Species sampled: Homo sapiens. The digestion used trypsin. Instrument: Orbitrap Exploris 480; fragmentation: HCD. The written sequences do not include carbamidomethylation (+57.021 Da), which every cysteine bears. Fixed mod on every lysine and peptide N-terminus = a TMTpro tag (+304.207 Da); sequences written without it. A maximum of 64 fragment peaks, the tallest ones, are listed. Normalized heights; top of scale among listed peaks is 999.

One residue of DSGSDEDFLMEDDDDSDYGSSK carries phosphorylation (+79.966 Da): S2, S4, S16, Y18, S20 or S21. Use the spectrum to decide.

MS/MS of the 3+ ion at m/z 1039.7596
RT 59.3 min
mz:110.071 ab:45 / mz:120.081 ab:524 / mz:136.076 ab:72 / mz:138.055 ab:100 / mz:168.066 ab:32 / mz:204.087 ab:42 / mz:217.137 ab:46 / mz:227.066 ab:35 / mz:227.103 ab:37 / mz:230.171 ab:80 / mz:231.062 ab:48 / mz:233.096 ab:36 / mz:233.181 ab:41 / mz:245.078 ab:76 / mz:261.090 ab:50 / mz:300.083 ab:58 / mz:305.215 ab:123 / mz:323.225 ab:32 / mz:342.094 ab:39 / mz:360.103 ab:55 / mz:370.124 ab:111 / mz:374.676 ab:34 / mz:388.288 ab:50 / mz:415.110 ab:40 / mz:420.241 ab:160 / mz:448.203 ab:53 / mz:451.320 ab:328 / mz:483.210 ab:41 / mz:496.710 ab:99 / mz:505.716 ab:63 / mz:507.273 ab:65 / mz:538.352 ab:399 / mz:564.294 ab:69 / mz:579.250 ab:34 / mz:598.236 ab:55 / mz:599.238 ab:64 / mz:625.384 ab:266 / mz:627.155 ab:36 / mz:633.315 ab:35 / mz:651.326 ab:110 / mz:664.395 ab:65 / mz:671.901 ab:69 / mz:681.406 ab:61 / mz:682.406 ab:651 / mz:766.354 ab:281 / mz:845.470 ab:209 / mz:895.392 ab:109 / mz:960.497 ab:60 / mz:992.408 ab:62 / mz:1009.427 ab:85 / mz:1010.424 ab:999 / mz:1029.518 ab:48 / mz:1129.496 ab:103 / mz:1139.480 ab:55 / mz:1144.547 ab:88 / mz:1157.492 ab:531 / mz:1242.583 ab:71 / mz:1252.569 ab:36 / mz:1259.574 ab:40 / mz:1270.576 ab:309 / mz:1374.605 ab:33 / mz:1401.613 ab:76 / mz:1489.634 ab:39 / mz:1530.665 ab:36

The modified residue is S16: DSGSDEDFLMEDDDDS[Phospho]DYGSSK. Looking at y5 at 845.470 and y6 at 960.497, the match is with S16, not with Y18. Checked against y3 at 625.384, y4 at 682.406 and y5 at 845.470: S16 fits, no fit for S20. The site that agrees with y2 at 538.352, y3 at 625.384 and y4 at 682.406 is S16 and not S21.

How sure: very strong
Assigned peaks:
120.081 → imm. F
136.076 → imm. Y
227.066 → internal DE-H2O
231.062 → internal DD
233.096 → internal ME-CO
245.078 → internal DE
261.090 → internal ME
305.215 → intact tag
342.094 → internal DED-H2O
360.103 → internal DED
420.241 → b1
451.320 → y1
507.273 → b2
538.352 → y2
564.294 → b3
625.384 → y3
633.315 → b4-H2O
651.326 → b4
664.395 → y4-H2O
682.406 → y4
766.354 → b5
845.470 → y5
895.392 → b6
960.497 → y6
992.408 → b7-H2O
1010.424 → b7
1029.518 → y7-H3PO4
1129.496 → a8
1139.480 → b8-H2O
1144.547 → y8-H3PO4
1157.492 → b8
1242.583 → a9
1252.569 → b9-H2O
1259.574 → y9-H3PO4
1270.576 → b9
1374.605 → y10-H3PO4
1401.613 → b10
1489.634 → y11-H3PO4
1530.665 → b11